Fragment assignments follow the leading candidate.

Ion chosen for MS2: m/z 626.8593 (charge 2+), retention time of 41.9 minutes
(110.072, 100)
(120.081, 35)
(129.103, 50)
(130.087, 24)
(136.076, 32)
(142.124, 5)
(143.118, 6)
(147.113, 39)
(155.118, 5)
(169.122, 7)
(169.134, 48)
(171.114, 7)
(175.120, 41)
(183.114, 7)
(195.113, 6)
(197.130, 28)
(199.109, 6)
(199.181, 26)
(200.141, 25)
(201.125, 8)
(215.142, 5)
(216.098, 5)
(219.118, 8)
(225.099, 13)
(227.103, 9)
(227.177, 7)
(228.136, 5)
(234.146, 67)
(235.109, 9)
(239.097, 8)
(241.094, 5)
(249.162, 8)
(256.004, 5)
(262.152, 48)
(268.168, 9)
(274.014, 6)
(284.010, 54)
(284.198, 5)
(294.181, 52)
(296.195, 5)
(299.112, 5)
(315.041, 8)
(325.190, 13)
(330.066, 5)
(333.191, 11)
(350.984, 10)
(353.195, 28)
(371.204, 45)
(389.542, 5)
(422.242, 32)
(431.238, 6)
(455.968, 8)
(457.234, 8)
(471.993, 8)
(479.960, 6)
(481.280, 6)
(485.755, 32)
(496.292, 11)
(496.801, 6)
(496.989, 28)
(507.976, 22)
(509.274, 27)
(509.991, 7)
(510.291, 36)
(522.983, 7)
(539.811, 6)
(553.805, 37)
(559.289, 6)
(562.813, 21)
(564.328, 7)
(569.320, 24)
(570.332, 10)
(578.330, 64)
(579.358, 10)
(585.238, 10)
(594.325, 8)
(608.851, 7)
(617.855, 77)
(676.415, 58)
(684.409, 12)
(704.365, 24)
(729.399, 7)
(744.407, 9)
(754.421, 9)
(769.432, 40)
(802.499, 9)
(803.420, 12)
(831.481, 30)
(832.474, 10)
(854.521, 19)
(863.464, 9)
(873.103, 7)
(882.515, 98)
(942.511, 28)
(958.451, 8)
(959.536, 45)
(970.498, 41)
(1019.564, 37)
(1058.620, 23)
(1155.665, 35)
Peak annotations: 147.113 (y1 +K), 234.146 (y2 +S), 371.204 (y3 +H), 684.409 (y6 +SLL), 831.481 (y7 +F), 959.536 (y8 +Q), 1058.620 (y9 +V), 1155.665 (y10 +P), 578.330 (y10^2+), 195.113 (b2 +PP), 294.181 (b3 +V), 422.242 (b4 +Q), 769.432 (b7 +FSL), 882.515 (b8 +L), 1019.564 (b9 +H), 510.291 (b9^2+), 553.805 (b10^2+ +S), 129.103 (y1-H2O), 130.087 (y1-NH3), 353.195 (y3-H2O), 579.358 (y5-H2O), 942.511 (y8-NH3), 569.320 (y10-H2O^2+), 854.521 (a8), 617.855 (parent-H2O^2+), 169.134 (internal PV-CO), 183.114 (internal SL-H2O), 197.130 (internal PV), 199.181 (internal LL-CO), 200.141 (internal VQ-CO), 201.125 (internal SL), 225.099 (internal HS), 227.177 (internal LL), 228.136 (internal VQ), 235.109 (internal FS), 325.190 (internal PVQ), 559.289 (internal PVQFS), 110.072 (Imm-H), 120.081 (Imm-F)
First choice: PPVQFSLLHSK (confidence 99%)
Formula: C59H93N15O15
Precursor mass error: +5.2 ppm
Intensity explained: 62%
Protein: AP-2 complex subunit alpha-1 (AP2A1, O95782)
Protein positions: 519-529
Taxon: Homo sapiens
Order not shown by the fragments: S6-L7

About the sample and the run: organism=Homo sapiens. Peptides were fragmented with HCD.